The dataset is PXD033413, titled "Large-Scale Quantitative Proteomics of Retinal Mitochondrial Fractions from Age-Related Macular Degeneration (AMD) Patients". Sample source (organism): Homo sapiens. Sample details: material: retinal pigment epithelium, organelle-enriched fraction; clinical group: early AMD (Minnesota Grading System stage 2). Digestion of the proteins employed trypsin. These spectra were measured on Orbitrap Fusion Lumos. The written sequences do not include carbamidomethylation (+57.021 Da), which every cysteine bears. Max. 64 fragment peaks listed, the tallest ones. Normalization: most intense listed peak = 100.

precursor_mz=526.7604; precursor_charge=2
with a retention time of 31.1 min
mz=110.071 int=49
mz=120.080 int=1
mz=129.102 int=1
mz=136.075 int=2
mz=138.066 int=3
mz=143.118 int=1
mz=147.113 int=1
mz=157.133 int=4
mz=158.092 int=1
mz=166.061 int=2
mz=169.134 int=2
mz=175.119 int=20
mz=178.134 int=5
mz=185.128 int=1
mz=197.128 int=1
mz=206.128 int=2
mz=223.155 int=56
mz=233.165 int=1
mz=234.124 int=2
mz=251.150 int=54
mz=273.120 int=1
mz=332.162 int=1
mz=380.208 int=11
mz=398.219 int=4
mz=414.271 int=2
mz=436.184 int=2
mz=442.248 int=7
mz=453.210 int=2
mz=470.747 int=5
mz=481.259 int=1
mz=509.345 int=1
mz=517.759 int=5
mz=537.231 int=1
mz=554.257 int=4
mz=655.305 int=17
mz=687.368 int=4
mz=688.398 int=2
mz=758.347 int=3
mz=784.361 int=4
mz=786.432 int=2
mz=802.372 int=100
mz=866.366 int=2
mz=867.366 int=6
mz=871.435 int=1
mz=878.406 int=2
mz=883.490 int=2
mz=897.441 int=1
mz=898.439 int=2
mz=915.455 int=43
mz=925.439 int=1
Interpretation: HLFTTYDR
ID confidence: 99%
Modified residues: none; Calculated monoisotopic mass: 1051.5087 Da; Error: -2.3 ppm; Explained intensity: 85%; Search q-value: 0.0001; Protein: Retinol-binding protein 3 (RBP3, P10745); Taxon: Homo sapiens; Precursor neutral mass: 1051.506 Da; Peptide ends: one end was not made by the enzyme; Order not shown by the fragments: Y6-D7
Ion assignments: 175.119 is y1 | 453.210 is y3 | 554.257 is y4 | 655.305 is y5 | 802.372 is y6 | 915.455 is y7 | 251.150 is b2 | 398.219 is b3 | 878.406 is b7 | 158.092 is y1-NH3 | 273.120 is y2-NH3 | 436.184 is y3-NH3 | 537.231 is y4-NH3 | 784.361 is y6-H2O | 897.441 is y7-H2O | 898.439 is y7-NH3 | 380.208 is b3-H2O | 481.259 is b4-H2O | 223.155 is a2 | 517.759 is precursor-H2O(2+) | 110.071 is imm. H | 120.080 is imm. F | 136.075 is imm. Y